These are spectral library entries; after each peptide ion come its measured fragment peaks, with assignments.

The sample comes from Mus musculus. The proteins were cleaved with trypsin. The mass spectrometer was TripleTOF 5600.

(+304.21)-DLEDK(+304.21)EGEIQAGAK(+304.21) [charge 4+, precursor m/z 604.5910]
110.0686 31
139.0873 12
141.0877 14
141.1000 27
143.1004 29
145.1045 31
147.1039 19
147.1154 11
153.1091 14
158.0794 11
160.0863 82
161.1094 16
162.0940 16
163.1106 15
175.1185 17
201.1792 100
201.1901 18
203.1815 31
205.1881 22
219.1908 73
219.2015 20
221.1926 21
262.1483 11
305.2089 42 whole tag
323.2195 18
362.2238 14
388.2911 12
420.2389 93 b1
451.3149 95 y1
477.2622 32
490.2591 11
505.3254 14 a2
522.3467 19 y2
533.3110 15
533.3307 26 b2
579.3694 53 y3
588.3715 11
637.3758 12
650.4135 35 y4
662.3630 36 b3
674.3426 12
676.3552 19
748.4133 18 internal K(+304.21)EGE
748.9023 12
754.4259 13
761.4272 11
761.4597 12 y5-NH3
776.4129 20
777.3780 26
777.3971 25 b4
794.4078 12
794.4262 12
958.5233 13
961.5029 12
1006.5206 13
1105.5685 13
1192.6257 11
1209.6857 28 b5
1220.5967 16
1338.7224 23 b6
1365.7571 13
1395.7465 23 b7
1524.7927 43 b8
1637.9016 11 b9
Match probability: 0.99

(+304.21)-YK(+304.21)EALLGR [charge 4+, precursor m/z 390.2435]
102.0543 7 immonium E
110.0707 9
112.0860 7 immonium R-NH3
136.0744 100 immonium Y
139.0835 7
141.0920 13
141.1024 8
143.0993 29
145.0940 7
145.1016 20
145.1111 8
147.1091 19
152.6072 6
153.1074 51
155.0808 6
157.1326 9 internal AL-CO
158.0915 32 y1-NH3
160.0871 25
161.1102 12
162.0920 8
163.1130 10
165.1171 6
171.1125 7 internal LG
172.1089 10
173.0918 12 internal EA-CO
174.1308 5
175.1192 31 y1
185.1296 7 internal AL
188.1531 10
190.1527 5
198.0860 5
199.1808 7
201.0873 13 internal EA
201.1820 54
203.1817 15
205.1893 11
215.1132 26 y2-NH3
219.1934 20
221.1923 9
232.1392 30 y2
304.2296 7
305.2087 29
313.1871 7
317.2017 7
328.1949 16 y3-NH3
345.2249 54 y3
388.2818 7
423.2755 5
440.2748 12 a1
458.3077 42 y4
461.3028 9
468.2736 35 b1
485.2938 8
485.3079 9
529.3483 36 y5
562.3448 6 internal K(+304.21)E
590.3404 5
596.3772 5
640.3795 14 y6-H2O
658.3918 21 y6
900.5691 20 b2
1029.6038 14 b3
1029.6357 9
1090.6803 7 y7
Match probability: 0.99

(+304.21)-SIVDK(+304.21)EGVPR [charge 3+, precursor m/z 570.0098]
112.0888 5
141.0918 6
143.0998 12
145.1019 5
145.1150 4
147.1064 6
158.0799 8
158.0901 4 y1-NH3
159.1003 7
160.0865 42
161.1087 6
162.0943 12
163.1102 6
165.1194 4
166.0970 7
173.1262 6
174.0995 4
174.1288 10
175.1181 10 y1
201.1799 33
203.1818 11
205.1873 5
219.1925 13
221.1945 9
255.1419 14 y2-NH3
272.1697 11 y2
305.2079 6
307.1910 4
359.2039 4
374.2331 10
392.2385 12 b1
428.2608 23 y4
477.3292 6 a2
487.3162 6 b2-H2O
505.3199 7 b2
505.3494 4
519.3084 4
557.3013 11 y5
560.2800 6
604.4034 6 b3
685.3900 9
702.4019 4
719.4102 8
719.4332 9 b4
736.4306 5
745.4302 5
783.4552 5
808.5380 5
847.5115 5
989.6047 5 y6
989.6162 12
1099.6078 13
1104.6426 4 y7
1185.6241 9
1258.7181 6
1260.7201 6
1280.7567 4 b6
1337.7942 5 b7
1403.8146 6
1403.8311 20
1489.8146 7
1545.9098 8
1548.8992 5
1708.0188 100 prec
Match probability: 0.99